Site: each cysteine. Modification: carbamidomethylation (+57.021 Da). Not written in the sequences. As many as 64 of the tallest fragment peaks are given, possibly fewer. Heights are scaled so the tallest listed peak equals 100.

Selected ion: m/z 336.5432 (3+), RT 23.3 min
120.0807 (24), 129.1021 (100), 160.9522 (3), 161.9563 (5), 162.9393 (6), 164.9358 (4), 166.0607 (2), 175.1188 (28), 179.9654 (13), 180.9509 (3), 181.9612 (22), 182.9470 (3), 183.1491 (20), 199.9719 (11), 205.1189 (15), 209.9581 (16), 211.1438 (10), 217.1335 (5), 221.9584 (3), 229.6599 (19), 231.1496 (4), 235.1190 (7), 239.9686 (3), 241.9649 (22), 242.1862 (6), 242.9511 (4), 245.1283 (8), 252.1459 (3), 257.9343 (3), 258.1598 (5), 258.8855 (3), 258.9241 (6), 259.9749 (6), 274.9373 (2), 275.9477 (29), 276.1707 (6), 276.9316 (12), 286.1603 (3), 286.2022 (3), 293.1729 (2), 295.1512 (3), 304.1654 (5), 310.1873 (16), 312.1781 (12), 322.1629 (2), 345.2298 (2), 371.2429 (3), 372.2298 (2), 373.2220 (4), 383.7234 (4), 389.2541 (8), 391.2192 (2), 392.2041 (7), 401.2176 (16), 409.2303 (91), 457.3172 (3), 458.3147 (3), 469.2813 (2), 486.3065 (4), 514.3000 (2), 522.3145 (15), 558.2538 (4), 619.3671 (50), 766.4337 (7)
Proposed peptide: IKFPLPHR (0.98)
Molecular formula: C49H78N14O9 | Mass error: +0.1 ppm | Share of listed intensity explained: 51% | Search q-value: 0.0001 | Source protein: Large ribosomal subunit protein eL20 (RPL18A, Q02543) | Species: Homo sapiens | Measured neutral mass: 1006.608 Da | Order not fixed by the main ion series: I1-K2
Interpreted peaks: y3 409.2303, y5 619.3671, y1 175.1188, immonium F 120.0807, int PL-CO 183.1491, y5++ 310.1873, y3++ 205.1189, y4 522.3145, y2 312.1781, int PL 211.1438, int FP 245.1283, b3 389.2541, int PH 235.1190, y3-NH3 392.2041, y6 766.4337, b2 242.1862, int KF 276.1707, int FP-CO 217.1335, b4 486.3065, y6++ 383.7234, int KFP 373.2220, y2-NH3 295.1512, b3-H2O 371.2429, a4 458.3147, y3-H2O 391.2192, b4-NH3 469.2813, b3-NH3 372.2298

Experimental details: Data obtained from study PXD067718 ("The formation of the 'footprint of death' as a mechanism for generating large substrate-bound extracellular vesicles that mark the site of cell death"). Sample organism: Homo sapiens. Conditions of this sample: strain: A431; treatment: BH3-mimetic cocktail (ABT-737 plus S63845); dose: 2.5 µM ABT-737, 0.5 µM S63845. For digestion, trypsin was used. Spectra from Orbitrap Eclipse, fragmentation method HCD.